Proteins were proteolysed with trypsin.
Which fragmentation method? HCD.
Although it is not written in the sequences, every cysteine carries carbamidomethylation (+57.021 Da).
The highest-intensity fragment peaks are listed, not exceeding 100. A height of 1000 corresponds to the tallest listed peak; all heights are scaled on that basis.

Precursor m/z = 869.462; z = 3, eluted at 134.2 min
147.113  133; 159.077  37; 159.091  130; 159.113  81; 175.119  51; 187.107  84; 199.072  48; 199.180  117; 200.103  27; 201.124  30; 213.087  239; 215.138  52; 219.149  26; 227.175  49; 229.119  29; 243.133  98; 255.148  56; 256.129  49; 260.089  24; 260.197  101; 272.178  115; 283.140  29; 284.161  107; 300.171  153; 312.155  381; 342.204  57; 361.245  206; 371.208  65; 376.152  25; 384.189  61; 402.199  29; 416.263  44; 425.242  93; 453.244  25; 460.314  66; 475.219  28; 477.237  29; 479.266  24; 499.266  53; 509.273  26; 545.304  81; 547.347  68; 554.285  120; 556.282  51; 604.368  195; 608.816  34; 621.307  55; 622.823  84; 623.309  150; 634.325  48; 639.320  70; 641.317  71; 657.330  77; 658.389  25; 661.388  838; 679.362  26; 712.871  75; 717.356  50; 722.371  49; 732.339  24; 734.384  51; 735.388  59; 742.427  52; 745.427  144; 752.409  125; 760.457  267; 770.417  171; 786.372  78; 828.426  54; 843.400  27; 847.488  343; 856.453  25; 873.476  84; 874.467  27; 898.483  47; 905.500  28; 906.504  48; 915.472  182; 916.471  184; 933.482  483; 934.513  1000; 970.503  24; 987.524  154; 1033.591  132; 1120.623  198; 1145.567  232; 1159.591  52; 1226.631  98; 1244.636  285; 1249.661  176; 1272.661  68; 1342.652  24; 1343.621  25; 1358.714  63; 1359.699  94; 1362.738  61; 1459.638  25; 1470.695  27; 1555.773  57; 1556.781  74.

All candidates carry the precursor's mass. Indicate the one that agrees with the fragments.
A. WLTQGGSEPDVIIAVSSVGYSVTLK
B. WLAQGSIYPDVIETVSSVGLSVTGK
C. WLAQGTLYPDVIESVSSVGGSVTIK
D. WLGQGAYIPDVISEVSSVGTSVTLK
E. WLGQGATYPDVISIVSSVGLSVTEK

Candidate C: WLAQGTLYPDVIESVSSVGGSVTIK. The matched b and y ions number 6 for A, 11 for B, 23 for C, 6 for D and 2 for E.

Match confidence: 0.98
Peak annotations: y1 147.113; y2 260.197; y3 361.245; y4 460.314; y5 547.347; y6 604.368; y7 661.388; y8 760.457; y9 847.488; y10 934.513; y11 1033.591; y12 1120.623; y13 1249.661; y14 1362.738; b2 300.171; b3 371.208; b4 499.266; b5 556.282; b6 657.330; b7 770.417; b8 933.482; b10 1145.567; b11 1244.636; b6-H2O 639.320; b7-H2O 752.409; b8-H2O 915.472; b11-H2O 1226.631; b14-H2O 1555.773; a2 272.178; a7 742.427; internal-GT 159.077; internal-SV-CO 159.113; internal-SV 187.107; internal-AQ 200.103; internal-VT 201.124; internal-PD 213.087; internal-TL 215.138; internal-IE 243.133; internal-PDV 312.155; internal-VIE 342.204; internal-YPD 376.152; internal-PDVI 425.242; internal-YPDV 475.219; internal-PDVIE 554.285; internal-PDVIES 641.317; imm(W) 159.091; b8-H2O iso1 916.471; b14-H2O iso1 1556.781
Likely also present: IIWEFADHLSEEVDAEASASGDINQSLEQLR, charge 4, m/z 868.92; its peaks: y1 175.119; b2 227.175; y3 416.263; y4 545.304; y5 658.389; y7 873.476; y8 987.524; y11 1272.661; b12 1470.695